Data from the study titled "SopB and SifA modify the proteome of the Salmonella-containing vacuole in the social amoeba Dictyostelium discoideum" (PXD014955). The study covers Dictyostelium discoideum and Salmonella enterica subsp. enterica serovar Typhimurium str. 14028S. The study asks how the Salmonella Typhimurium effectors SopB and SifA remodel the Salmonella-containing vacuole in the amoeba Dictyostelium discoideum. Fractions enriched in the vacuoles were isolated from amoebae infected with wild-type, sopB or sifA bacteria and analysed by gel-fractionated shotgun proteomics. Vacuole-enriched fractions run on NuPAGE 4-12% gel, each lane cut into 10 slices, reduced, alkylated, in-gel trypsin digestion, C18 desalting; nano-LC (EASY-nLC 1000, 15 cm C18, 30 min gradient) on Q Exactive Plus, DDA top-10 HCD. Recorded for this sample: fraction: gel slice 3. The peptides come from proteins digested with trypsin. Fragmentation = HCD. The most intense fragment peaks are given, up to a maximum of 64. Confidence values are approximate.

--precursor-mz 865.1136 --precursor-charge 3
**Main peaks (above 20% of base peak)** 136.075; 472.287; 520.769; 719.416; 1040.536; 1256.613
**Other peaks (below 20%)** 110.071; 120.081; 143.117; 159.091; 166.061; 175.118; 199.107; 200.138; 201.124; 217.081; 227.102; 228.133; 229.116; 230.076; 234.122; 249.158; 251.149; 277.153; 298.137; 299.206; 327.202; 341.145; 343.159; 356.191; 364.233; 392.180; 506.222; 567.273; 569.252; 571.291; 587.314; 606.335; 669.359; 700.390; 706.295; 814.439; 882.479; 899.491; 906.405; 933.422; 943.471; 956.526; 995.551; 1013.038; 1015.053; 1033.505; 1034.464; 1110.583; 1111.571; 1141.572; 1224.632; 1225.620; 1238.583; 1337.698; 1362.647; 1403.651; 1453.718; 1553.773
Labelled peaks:
175.118 y1 +R
472.287 y4 +PSI
587.314 y5 +D
700.390 y6 +I
814.439 y7 +N
943.471 y8 +E
1040.536 y9 +P
520.769 y9^2
1141.572 y10 +T
571.291 y10^2
1256.613 y11 +D
251.149 b2 +IH
364.233 b3 +L
606.335 b5 +NQ
719.416 b6 +I
882.479 b7 +Y
995.551 b8 +L
1110.583 b9 +D
1224.632 b10 +N
1337.698 b11 +I
669.359 b11^2
1553.773 b13 +DT
228.133 y4-17^2
1238.583 y11-18
199.107 internal-TP
201.124 internal-SI
217.081 internal-DT
227.102 internal-PE
229.116 internal-LD
230.076 internal-DN
249.158 internal-IY-28
277.153 internal-IY
341.145 internal-PEN
343.159 internal-LDN
356.191 internal-LNQ
392.180 internal-YLD
506.222 internal-YLDN
569.252 internal-PENID
110.071 immonium H
136.075 immonium Y
Putative peptide: IHLNQIYLDNIDTPENIDPSIR (confidence 99%)
PTMs: none | Elemental formula: C114H181N31O38 | Calculated monoisotopic mass: 2592.3184 Da | Intensity explained: 82% | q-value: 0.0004 | Source protein: Aminopeptidase (DDB_G0273419, Q557I4) | Taxon: Dictyostelium discoideum | Observed mass: 2592.319 Da